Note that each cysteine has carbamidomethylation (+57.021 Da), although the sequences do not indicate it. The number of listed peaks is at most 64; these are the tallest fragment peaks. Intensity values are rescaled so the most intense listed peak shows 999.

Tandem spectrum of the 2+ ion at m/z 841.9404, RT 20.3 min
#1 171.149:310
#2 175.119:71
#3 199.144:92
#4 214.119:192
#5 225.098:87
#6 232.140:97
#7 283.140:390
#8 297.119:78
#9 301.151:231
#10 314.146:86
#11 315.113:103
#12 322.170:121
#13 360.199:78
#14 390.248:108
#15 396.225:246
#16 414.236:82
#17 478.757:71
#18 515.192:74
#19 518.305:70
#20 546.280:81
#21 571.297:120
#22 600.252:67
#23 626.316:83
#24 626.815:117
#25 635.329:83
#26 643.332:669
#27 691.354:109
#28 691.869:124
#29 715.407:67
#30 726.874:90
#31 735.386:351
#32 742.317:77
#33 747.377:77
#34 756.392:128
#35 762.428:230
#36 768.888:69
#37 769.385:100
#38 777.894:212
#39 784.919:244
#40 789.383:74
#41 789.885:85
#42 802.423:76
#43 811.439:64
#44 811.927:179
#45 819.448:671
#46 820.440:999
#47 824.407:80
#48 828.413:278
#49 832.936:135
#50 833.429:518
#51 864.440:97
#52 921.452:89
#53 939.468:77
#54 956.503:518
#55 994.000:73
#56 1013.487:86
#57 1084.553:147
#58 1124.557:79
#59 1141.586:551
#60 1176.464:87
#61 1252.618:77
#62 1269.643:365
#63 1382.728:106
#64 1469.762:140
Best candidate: (carb)-AVSLQGQHGPFQSRK
ID confidence: leaning, 80%
Could also be: none
What each peak is: 214.12 -> b(2), 283.14 -> b(3)-18, 301.15 -> b(3), 314.15 -> internal QGQ, 390.25 -> y(3), 396.23 -> b(4)-18, 414.24 -> b(4), 478.76 -> y(8)^2, 518.31 -> y(4), 571.30 -> y(10)^2, 626.32 -> y(11)-18^2, 626.82 -> y(11)-17^2, 635.33 -> y(11)^2, 691.87 -> y(12)^2, 726.87 -> y(13)-17^2, 735.39 -> y(13)^2, 762.43 -> y(6), 768.89 -> b(14)^2, 769.39 -> b(14)^2 M+1, 784.92 -> y(14)^2, 802.42 -> y(7)-17, 819.45 -> y(7), 832.94 -> prec-18^2, 833.43 -> prec-17^2, 864.44 -> b(8), 921.45 -> b(9), 956.50 -> y(8), 1124.56 -> y(10)-17, 1141.59 -> y(10), 1252.62 -> y(11)-17, 1269.64 -> y(11), 1382.73 -> y(12), 1469.76 -> y(13)

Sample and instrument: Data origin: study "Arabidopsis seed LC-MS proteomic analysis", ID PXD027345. Sample source (organism): Arabidopsis thaliana. Sample conditions: strain: Columbia-0; material: germinating seeds; genotype: wild type; extract: total protein, chloroform/methanol precipitation, tryptic digest. enzyme=trypsin. Data were collected with HCD fragmentation on Q Exactive HF.